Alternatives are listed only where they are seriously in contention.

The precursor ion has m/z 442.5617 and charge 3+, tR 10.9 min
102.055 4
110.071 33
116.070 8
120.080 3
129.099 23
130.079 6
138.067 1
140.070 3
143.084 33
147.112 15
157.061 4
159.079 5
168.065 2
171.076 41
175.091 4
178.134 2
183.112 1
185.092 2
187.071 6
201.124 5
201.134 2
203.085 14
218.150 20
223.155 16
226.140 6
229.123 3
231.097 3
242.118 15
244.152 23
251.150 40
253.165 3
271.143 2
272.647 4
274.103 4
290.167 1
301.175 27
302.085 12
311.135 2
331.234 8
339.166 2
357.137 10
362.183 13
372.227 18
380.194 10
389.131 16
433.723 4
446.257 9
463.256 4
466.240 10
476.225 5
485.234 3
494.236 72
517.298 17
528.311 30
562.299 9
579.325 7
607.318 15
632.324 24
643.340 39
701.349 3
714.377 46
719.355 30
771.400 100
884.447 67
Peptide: HLENISDADIAK
P(correct): 99%
Alternatives: none
Mods: none
Molecular formula: C56H92N16O21
Calculated monoisotopic mass: 1324.6623 Da
Residues whose order the peaks leave open: H1-L2
Labelled peaks: 494.236 is b_4, 251.150 is b_2, 110.071 is imm. H, 719.355 is y_7, 632.324 is y_6, 218.150 is y_2, 517.298 is y_5, 223.155 is a_2, 389.131 is int(SDAD), 147.112 is y_1, 607.318 is b_5, 362.183 is b_3-18, 466.240 is a_4, 380.194 is b_3, 446.257 is y_4, 331.234 is y_3, 579.325 is a_5, 201.124 is y_2-17, 476.225 is b_4-18, 102.055 is imm. E, 274.103 is int(SDA), 701.349 is y_7-18, 339.166 is b_6-17^2

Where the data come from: enzyme=trypsin.